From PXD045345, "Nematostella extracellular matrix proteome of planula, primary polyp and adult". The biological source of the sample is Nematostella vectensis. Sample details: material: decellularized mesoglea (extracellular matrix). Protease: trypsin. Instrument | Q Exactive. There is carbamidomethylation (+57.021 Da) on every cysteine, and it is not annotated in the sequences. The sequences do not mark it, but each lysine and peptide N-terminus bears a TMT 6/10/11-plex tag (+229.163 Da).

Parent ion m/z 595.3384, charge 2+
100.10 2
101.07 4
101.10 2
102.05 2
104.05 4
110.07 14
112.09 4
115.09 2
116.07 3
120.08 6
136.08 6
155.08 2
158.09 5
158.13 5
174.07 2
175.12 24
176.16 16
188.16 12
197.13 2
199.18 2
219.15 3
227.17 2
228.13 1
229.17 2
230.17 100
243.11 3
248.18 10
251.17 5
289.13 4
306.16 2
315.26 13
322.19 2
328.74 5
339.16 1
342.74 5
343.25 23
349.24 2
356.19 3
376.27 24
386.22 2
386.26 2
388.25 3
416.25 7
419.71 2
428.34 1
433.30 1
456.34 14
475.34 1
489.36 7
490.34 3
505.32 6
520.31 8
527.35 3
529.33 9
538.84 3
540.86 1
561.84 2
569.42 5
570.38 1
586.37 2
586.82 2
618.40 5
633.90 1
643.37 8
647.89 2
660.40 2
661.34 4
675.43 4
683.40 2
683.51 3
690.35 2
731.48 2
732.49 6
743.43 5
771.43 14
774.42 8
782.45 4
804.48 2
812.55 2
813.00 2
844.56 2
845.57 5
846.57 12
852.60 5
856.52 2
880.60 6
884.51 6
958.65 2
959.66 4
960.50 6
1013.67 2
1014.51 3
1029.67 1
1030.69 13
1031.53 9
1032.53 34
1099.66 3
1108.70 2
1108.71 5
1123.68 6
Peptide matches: {"WLNQIMR": "98%"}
Chemical formula: C51[13C]4H89N14[15N]O12S; Calculated monoisotopic mass: 1188.6640 Da; Error: -1.5 ppm; Share of listed intensity explained: 34%; Bond coverage: 6 of 6; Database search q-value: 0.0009; Species: Nematostella vectensis; Precursor neutral mass: 1188.662 Da; Order taken from the database: none
Peak identities: {"175.12": "y1+", "306.16": "y2+", "661.34": "y5+", "774.42": "y6+", "416.25": "b1+", "529.33": "b2+", "643.37": "b3+", "771.43": "b4+", "884.51": "b5+", "158.09": "y1-NH3+", "289.13": "y2-NH3+", "388.25": "a1+", "743.43": "a4+", "856.52": "a5+", "586.82": "p-NH3++", "101.07": "imm(Q)", "104.05": "imm(M)", "112.09": "imm(R-NH3)", "230.17": "intact tag"}